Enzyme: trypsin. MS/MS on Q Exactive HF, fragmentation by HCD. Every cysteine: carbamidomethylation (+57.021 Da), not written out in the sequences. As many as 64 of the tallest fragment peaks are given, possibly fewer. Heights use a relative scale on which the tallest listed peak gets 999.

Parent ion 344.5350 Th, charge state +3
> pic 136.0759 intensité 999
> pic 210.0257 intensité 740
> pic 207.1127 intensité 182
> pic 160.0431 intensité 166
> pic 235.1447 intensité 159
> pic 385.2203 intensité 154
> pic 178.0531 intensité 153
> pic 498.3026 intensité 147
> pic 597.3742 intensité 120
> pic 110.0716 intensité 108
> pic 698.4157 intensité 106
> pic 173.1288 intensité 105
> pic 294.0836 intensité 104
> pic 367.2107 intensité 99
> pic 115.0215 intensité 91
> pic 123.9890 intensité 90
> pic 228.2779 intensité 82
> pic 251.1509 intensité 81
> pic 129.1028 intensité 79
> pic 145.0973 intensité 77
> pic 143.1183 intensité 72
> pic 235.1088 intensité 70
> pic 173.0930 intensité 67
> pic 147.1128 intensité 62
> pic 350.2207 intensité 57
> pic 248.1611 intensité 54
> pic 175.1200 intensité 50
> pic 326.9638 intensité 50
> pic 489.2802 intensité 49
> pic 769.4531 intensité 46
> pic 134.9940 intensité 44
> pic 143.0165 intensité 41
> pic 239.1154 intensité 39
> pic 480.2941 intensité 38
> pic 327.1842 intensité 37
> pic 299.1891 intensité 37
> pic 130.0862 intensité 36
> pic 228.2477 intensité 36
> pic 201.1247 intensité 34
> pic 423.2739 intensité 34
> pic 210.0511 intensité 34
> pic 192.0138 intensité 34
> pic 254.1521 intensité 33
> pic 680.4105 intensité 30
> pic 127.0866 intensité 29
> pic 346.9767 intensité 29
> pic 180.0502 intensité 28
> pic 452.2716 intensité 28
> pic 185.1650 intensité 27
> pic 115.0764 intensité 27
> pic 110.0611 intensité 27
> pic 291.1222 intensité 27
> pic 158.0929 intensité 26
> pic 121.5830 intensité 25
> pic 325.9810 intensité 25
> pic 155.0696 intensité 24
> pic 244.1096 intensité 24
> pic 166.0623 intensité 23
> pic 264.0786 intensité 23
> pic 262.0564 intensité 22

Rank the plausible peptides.
VYATVIHTK
Match probability: 99%

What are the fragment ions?
147.1128 is y1, 248.1611 is y2, 385.2203 is y3, 498.3026 is y4, 597.3742 is y5, 299.1891 is y5++, 698.4157 is y6, 769.4531 is y7, 129.1028 is y1-H2O, 130.0862 is y1-NH3, 367.2107 is y3-H2O, 480.2941 is y4-H2O, 680.4105 is y6-H2O, 235.1447 is a2, 145.0973 is int AT-CO, 173.0930 is int AT, 173.1288 is int TV-CO, 201.1247 is int TV, 207.1127 is int YA-CO, 235.1088 is int YA, 239.1154 is int HT, 251.1509 is int IH, 350.2207 is int VIH, 110.0716 is H immonium, 136.0759 is Y immonium